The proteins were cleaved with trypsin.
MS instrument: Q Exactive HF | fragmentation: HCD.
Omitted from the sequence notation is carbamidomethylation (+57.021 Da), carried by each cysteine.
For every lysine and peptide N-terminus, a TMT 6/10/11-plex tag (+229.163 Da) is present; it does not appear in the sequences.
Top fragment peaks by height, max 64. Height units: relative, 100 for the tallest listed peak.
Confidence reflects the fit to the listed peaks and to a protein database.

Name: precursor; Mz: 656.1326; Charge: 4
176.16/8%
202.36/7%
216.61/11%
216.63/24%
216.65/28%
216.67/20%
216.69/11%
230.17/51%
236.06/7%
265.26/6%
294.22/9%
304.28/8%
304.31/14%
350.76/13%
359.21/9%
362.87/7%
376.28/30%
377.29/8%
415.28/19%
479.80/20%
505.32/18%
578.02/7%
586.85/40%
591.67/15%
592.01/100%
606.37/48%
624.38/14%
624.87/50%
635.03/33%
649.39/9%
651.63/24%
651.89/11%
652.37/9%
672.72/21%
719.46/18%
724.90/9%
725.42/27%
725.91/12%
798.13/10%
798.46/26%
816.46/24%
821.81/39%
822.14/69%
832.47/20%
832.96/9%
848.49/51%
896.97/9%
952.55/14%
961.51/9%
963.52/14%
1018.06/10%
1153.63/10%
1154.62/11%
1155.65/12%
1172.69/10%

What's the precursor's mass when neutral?
It is 2620.501 Da, since (m/z − 1.00728) × 4 gives that value.

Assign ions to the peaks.
y1: 376.28
y2: 505.32
y3: 606.37
y4: 719.46
y5: 848.49
y6: 963.52
y8 2+: 725.42
y10 2+: 832.47
y11 2+: 896.97
y12 2+: 961.51
b1 2+: 294.22
b2 2+: 350.76
b3 2+: 415.28
b4 2+: 479.80
b6: 1172.69
b6 2+: 586.85
b9 3+: 592.01
b10 3+: 635.03
b11 3+: 672.72
prec-H2O 4+: 651.63
cleaved tag: 230.17

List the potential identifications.
1. KIEEVDKEDEITEK 99%

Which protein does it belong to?
Nucleolar protein 58 (Nop58, Q9QZ86), residues 444 to 457.